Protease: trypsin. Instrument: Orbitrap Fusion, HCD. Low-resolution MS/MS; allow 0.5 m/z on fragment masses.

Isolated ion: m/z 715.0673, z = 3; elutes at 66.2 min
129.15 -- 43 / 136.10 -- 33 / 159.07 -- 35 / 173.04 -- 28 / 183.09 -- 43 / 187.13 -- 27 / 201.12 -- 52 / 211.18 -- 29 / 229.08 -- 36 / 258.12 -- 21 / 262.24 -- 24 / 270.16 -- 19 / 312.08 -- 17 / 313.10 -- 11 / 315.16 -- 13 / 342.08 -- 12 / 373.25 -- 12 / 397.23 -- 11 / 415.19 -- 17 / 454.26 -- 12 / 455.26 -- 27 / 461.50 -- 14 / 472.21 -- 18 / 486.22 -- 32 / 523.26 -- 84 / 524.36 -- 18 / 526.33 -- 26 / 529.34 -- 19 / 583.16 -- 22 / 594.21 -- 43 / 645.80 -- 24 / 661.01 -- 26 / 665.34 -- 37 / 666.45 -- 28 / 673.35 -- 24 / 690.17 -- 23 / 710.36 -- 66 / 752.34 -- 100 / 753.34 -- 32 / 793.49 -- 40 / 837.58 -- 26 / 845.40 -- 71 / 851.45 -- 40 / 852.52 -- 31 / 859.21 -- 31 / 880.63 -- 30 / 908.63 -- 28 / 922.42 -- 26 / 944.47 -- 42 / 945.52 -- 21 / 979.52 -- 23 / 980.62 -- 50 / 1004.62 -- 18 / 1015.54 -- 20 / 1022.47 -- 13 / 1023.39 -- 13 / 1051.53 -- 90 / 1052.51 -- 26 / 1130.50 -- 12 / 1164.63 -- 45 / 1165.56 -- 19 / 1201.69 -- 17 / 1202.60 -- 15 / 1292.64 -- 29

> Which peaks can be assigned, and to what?
y5+	523.26
y5++	262.24
y6+ +A	594.21
y7+ +A	665.34
y8+ +S	752.34
y9+ +V	851.45
y10+ +Q	979.52
y19++	1022.47
b2+ +VE	229.08
b3+ +L	342.08
b6+ +RVL	710.36
b8+ +PD	922.42
b9+ +E	1051.53
b9++	526.33
b10+ +L	1164.63
b10++	583.16
b11+ +Q	1292.64
b16++	859.21
y3-NH3+	312.08
a2+	201.12
y5+ isotope	524.36
y8+ isotope	753.34
b9+ isotope	1052.51
b10+ isotope	1165.56

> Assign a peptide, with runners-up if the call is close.
* VELRVLPDELQVSAAPPGPR | 0.99

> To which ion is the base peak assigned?
mz=752.34; ion=y8+; description=the last 8 residues (SAAPPGPR), charge 1+

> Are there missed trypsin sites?
1, namely after R4.

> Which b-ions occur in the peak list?
b2, b3, b6, b8, b9, b10, b11 and b16.

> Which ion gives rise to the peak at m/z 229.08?
m/z 229.08 is due to b2+, that is, the first 2 residues (VE), charge 1+.